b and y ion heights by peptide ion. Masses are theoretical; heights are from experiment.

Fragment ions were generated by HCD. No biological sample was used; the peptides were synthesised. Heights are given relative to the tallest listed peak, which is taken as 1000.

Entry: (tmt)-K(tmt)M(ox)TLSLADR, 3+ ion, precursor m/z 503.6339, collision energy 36
175.12,1000 (y1)
290.15,25 (y2)
294.22,100 (b1++)
361.18,38 (y3)
418.26,38 (b3++)
474.27,25 (y4)
474.80,50 (b4++)
518.32,162 (b5++)
561.30,125 (y5)
574.86,112 (b6++)
610.38,75 (b7++)
667.89,262 (b8++)
674.38,325 (y6)
775.43,88 (y7)

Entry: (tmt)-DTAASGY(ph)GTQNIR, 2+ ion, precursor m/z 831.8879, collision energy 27
175.12,600 (y1)
288.20,240 (y2)
345.20,1000 (b1)
402.25,170 (y3)
446.24,290 (b2)
517.28,550 (b3)
530.30,110 (y4)
588.32,640 (b4)
675.35,270 (b5)
688.37,100 (y6)
732.37,90 (b6)
975.40,130 (b7)
988.42,210 (y8)
1075.46,520 (y9)
1133.47,60 (b9)
1146.49,300 (y10)
1217.53,190 (y11)
1261.53,120 (b10)
1318.58,380 (y12)
1375.57,130 (b11)
1488.66,220 (b12)

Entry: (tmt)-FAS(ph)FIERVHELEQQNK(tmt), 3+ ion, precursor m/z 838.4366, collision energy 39
376.28,1000 (y1)
377.24,950 (b1)
448.28,570 (b2)
490.32,610 (y2)
580.79,50 (b7++)
618.38,410 (y3)
627.84,210 (y8++)
746.44,500 (y4)
755.42,370 (y10++)
819.94,160 (y11++)
875.48,270 (y5)
876.48,260 (y12++)
950.02,190 (y13++)
988.56,330 (y6)
1117.61,160 (y7)
1254.66,150 (y8)
1353.73,50 (y9)

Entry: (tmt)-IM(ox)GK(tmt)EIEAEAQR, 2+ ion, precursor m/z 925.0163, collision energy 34
175.12,1000 (y1)
303.18,70 (y2)
343.25,530 (b1)
374.21,690 (y3)
490.29,70 (b2)
503.26,70 (y4)
574.29,600 (y5)
673.89,50 (b8++)
680.38,160 (y10++)
703.34,90 (y6)
738.41,40 (b9++)
753.89,60 (y11++)
773.93,90 (b10++)
816.42,300 (y7)
837.96,50 (b11++)
945.46,100 (y8)
1033.61,80 (b5)
1275.74,60 (b7)
1346.78,70 (b8)
1359.74,110 (y10)
1475.82,40 (b9)

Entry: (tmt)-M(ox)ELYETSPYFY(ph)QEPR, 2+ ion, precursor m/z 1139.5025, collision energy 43
175.12,300 (y1)
272.17,1000 (y2)
377.21,60 (b1)
401.21,60 (y3)
506.25,90 (b2)
529.27,40 (y4)
619.33,50 (b3)
772.30,40 (y5)
782.40,20 (b4)
919.37,30 (y6)
1012.49,30 (b6)
1082.43,50 (y7)
1099.52,100 (b7)
1179.49,120 (y8)
1266.52,50 (y9)
1367.57,40 (y10)
1496.61,20 (y11)
1659.67,20 (y12)

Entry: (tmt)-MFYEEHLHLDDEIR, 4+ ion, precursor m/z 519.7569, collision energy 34
175.12,230 (y1)
288.20,410 (y2)
361.21,440 (b1)
383.20,70 (y9+++)
417.25,220 (y3)
439.55,30 (b8+++)
449.22,130 (y7++)
505.77,90 (y8++)
508.28,1000 (b2)
515.59,140 (b10+++)
532.27,400 (y4)
533.75,380 (b6++)
553.93,50 (b11+++)
574.30,200 (y9++)
590.29,130 (b7++)
638.82,80 (y10++)
647.30,640 (y5)
658.82,120 (b8++)
671.34,360 (b3)
703.34,180 (y11++)
760.38,310 (y6)
784.87,40 (y12++)
800.39,210 (b4)
897.44,440 (y7)
929.43,200 (b5)
1010.53,160 (y8)
1066.49,90 (b6)
1179.57,120 (b7)

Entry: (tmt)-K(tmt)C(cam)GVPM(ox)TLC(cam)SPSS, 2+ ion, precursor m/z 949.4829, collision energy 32
193.08,90 (y2)
290.13,870 (y3)
377.17,280 (y4)
537.20,100 (y5)
574.32,70 (b6++)
587.43,140 (b1)
624.85,340 (b7++)
681.39,340 (b8++)
761.40,460 (b9++)
804.48,150 (b3)
804.92,450 (b10++)
896.96,100 (b12++)
903.55,1000 (b4)
995.42,130 (y9)
1147.64,40 (b6)
1248.68,40 (b7)
1361.77,70 (b8)

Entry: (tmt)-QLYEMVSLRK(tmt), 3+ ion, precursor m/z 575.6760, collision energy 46
266.69,40 (y2++)
323.23,40 (y3++)
358.23,1000 (b1)
376.28,820 (y1)
416.28,30 (y5++)
471.31,890 (b2)
481.80,120 (y6++)
532.38,30 (y2)
627.86,40 (y8++)
634.38,570 (b3)
684.40,240 (y9++)
732.49,90 (y4)
763.42,990 (b4)
831.56,70 (y5)
894.46,260 (b5)
962.60,90 (y6)
993.53,100 (b6)
1080.56,60 (b7)
1091.64,110 (y7)
1193.64,70 (b8)
1254.71,110 (y8)
1367.79,70 (y9)

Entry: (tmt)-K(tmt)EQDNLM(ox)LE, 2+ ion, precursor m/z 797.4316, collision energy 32
148.06,40 (y1)
261.14,70 (y2)
408.18,50 (y3)
480.28,790 (b4++)
537.30,760 (b5++)
587.43,70 (b1)
593.85,1000 (b6++)
667.36,830 (b7++)
716.47,40 (b2)
723.90,170 (b8++)
844.53,30 (b3)
959.56,100 (b4)
1073.60,120 (b5)
1186.68,80 (b6)
1333.72,10 (b7)

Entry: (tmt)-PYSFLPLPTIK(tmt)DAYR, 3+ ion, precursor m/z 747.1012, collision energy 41
175.12,570 (y1)
327.22,30 (b1)
338.18,70 (y2)
409.22,990 (y3)
441.26,20 (y5++)
490.29,270 (b2)
497.80,10 (y6++)
524.25,90 (y4)
548.32,10 (y7++)
577.32,760 (b3)
596.85,280 (y8++)
653.39,30 (y9++)
701.92,120 (y10++)
724.39,1000 (b4)
758.46,20 (y11++)
837.47,700 (b5)
881.50,60 (y5)
916.04,20 (b12++)
934.52,40 (b6)
994.59,100 (y6)
1033.09,10 (b14++)
1047.61,70 (b7)
1095.64,50 (y7)
1192.69,280 (y8)
1245.71,50 (b9)
1305.77,30 (y9)
1358.79,10 (b10)
1402.83,170 (y10)

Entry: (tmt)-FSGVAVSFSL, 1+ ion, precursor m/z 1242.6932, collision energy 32
219.13,20 (y2)
377.24,210 (b1)
464.27,160 (b2)
521.29,280 (b3)
620.36,670 (b4)
691.40,1000 (b5)
790.47,690 (b6)
877.50,410 (b7)
1024.57,120 (b8)
1111.60,130 (b9)

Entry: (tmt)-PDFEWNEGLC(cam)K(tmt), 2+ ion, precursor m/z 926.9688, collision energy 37
376.28,300 (y1)
442.25,1000 (b2)
536.31,380 (y2)
589.32,190 (b3)
649.39,100 (y3)
706.41,330 (y4)
718.36,400 (b4)
835.45,130 (y5)
904.44,120 (b5)
949.50,180 (y6)
1018.48,120 (b6)
1135.58,130 (y7)
1147.53,120 (b7)
1204.55,90 (b8)
1264.62,40 (y8)
1317.63,40 (b9)
1411.69,70 (y9)
1477.66,20 (b10)
1526.71,10 (y10)

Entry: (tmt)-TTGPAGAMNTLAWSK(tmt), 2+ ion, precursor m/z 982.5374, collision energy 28
331.22,580 (b1)
376.28,570 (y1)
432.27,610 (b2)
463.31,1000 (y2)
489.29,640 (b3)
586.34,40 (b4)
649.39,840 (y3)
657.38,410 (b5)
714.40,220 (b6)
720.42,650 (y4)
738.40,120 (y12++)
766.91,50 (y13++)
785.44,360 (b7)
817.43,130 (y14++)
833.51,260 (y5)
916.48,230 (b8)
934.56,210 (y6)
1030.52,180 (b9)
1048.60,220 (y7)
1131.57,190 (b10)
1179.64,260 (y8)
1244.65,310 (b11)
1250.68,120 (y9)
1307.70,270 (y10)
1315.69,460 (b12)
1475.79,260 (y12)
1501.77,210 (b13)
1532.81,240 (y13)
1588.80,90 (b14)
1633.86,170 (y14)

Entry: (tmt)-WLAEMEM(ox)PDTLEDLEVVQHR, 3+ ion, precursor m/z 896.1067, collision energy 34
175.12,120 (y1)
312.18,150 (y2)
440.24,120 (y3)
529.33,120 (b2)
539.30,290 (y4)
600.37,340 (b3)
638.37,370 (y5)
729.41,810 (b4)
767.42,430 (y6)
860.45,770 (b5)
880.50,240 (y7)
989.50,1000 (b6)
995.53,520 (y8)
1124.57,680 (y9)
1136.53,680 (b7)
1237.65,320 (y10)
1550.78,260 (y13)